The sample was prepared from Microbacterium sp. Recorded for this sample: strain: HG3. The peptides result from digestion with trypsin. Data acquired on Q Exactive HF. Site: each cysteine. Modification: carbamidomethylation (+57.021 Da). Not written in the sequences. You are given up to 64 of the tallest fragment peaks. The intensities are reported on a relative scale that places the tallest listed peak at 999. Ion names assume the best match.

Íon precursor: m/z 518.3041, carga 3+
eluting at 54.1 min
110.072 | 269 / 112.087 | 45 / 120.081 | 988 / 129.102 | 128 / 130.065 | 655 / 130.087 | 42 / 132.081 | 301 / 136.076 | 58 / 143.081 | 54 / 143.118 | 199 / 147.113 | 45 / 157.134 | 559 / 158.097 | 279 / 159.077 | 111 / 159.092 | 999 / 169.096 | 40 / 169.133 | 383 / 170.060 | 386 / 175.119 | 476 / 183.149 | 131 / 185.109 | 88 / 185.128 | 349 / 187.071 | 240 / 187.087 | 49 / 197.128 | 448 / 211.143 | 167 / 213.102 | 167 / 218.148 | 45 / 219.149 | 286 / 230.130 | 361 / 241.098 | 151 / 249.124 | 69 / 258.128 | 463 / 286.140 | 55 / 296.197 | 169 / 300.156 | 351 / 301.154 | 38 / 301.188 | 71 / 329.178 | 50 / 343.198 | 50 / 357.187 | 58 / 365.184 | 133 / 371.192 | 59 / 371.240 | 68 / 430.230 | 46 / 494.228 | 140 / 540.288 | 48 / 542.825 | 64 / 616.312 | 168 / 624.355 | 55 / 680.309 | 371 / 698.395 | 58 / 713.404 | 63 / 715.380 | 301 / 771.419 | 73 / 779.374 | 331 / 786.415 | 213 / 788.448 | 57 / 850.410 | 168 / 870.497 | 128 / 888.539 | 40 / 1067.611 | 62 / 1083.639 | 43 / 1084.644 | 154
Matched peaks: y1 +R (175.12) | y3 +PV (371.24) | y7 (788.45) | y10 +PVV (1083.64) | b2 +IA (185.13) | b3 +D (300.16) | b4 +A (371.19) | y6-17 (624.36) | y7-17 (771.42) | y8-17 (870.50) | a2 (157.13) | a4 (343.20) | internal DAV (286.14) | internal VPV (296.20) | imm. R-17 (112.09) | imm. F (120.08)
Possible sequences: {"IADAVPVVFGGRPVR": "99%"}
Molecular formula: C71H117N21O18
Theoretical neutral mass: 1551.8885 Da
Precursor error: +1.2 ppm
Bond coverage: 7 of 14
Precursor neutral mass: 1551.890 Da
Stretches of unproven order: I1-A2, P6-V8, F9-R12, P13-V14